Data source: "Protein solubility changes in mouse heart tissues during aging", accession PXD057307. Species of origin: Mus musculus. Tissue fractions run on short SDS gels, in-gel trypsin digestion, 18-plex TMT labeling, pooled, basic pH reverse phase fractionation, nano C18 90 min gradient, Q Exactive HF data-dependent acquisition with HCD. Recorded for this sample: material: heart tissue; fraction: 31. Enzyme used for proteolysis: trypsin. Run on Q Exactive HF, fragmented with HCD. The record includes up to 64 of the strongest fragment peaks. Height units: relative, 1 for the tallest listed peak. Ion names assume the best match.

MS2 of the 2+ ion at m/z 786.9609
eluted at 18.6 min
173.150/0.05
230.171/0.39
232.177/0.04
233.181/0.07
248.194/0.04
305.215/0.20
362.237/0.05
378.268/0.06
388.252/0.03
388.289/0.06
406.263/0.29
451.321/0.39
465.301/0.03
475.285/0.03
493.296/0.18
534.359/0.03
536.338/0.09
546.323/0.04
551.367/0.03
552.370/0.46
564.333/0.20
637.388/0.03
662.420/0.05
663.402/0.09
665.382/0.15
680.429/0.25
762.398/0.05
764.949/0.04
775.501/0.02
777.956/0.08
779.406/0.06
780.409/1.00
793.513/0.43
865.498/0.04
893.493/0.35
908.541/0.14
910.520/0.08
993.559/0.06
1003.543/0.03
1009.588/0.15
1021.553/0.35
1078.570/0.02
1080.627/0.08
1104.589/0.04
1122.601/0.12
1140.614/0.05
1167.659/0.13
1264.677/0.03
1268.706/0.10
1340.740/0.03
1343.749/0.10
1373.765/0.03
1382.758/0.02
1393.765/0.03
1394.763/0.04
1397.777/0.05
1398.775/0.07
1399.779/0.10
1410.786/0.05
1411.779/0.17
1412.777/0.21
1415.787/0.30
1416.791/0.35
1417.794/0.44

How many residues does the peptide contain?
It contains 9 residues.

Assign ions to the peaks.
{"cleaved tag": 305.215, "a1": 378.268, "y4-H2O^2": 388.252, "b1": 406.263, "y1": 451.321, "a2": 465.301, "b2-H2O": 475.285, "b2": 493.296, "y2-H2O": 534.359, "a3": 536.338, "b3-H2O": 546.323, "y2": 552.370, "b3": 564.333, "a4": 637.388, "y3-H2O": 662.420, "y3-NH3": 663.402, "b4": 665.382, "y3": 680.429, "b5-H2O": 762.398, "y4-H2O": 775.501, "precursor-H2O^2": 777.956, "b5": 780.409, "y4": 793.513, "a6": 865.498, "b6": 893.493, "y5": 908.541, "a7": 993.559, "b7-H2O": 1003.543, "y6": 1009.588, "b7": 1021.553, "y7": 1080.627, "b8-H2O": 1104.589, "b8": 1122.601, "y8": 1167.659}

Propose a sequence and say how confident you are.
[TMTpro]-TSATDLQTK[TMTpro] (very high)

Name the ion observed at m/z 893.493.
m/z 893.493 = b6; the first 6 residues (TSATDL), charge 1+.

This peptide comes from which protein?
3'(2'),5'-bisphosphate nucleotidase 1 (Bpnt1, Q9Z0S1), residues 41 to 49.

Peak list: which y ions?
y1, y2, y3, y4, y5, y6, y7 and y8.

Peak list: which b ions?
b1, b2, b3, b4, b5, b6, b7 and b8.